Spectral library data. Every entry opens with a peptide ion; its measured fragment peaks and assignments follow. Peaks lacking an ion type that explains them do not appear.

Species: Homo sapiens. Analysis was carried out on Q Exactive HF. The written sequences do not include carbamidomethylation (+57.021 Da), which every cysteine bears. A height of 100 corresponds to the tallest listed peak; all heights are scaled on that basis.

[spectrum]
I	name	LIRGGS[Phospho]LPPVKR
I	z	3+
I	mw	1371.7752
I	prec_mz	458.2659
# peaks
112.087 = 3% "R-NH3 immonium"
175.119 = 19% "y_1"
250.171 = 11% "y_4^2"
286.188 = 3% "y_2-NH3"
298.698 = 32% "y_5^2"
340.216 = 5% "b_7-H3PO4^2"
383.275 = 3% "b_3"
402.283 = 7% "y_3"
422.277 = 3% "PPVK internal"
425.607 = 7% "prec-H3PO4^3"
482.307 = 5% "y_4-NH3"
497.320 = 3% "b_5"
499.335 = 100% "y_4"
566.340 = 29% "b_6-H3PO4"
596.388 = 27% "y_5"
679.425 = 77% "b_7-H3PO4"
Certainty: almost certain

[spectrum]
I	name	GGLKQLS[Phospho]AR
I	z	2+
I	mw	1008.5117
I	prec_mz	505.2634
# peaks
112.087 = 10% "R-NH3 immonium"
175.119 = 31% "y_1"
200.139 = 14% "a_3"
242.186 = 7% "LK internal"
246.156 = 9% "y_2"
315.178 = 8% "y_3-H3PO4"
342.711 = 20% "y_6-H3PO4^2"
399.251 = 7% "y_7-H3PO4^2"
428.262 = 34% "y_4-H3PO4"
456.275 = 100% "prec-H3PO4^2"
484.288 = 8% "b_5"
556.320 = 85% "y_5-H3PO4"
684.415 = 29% "y_6-H3PO4"
Certainty: almost certain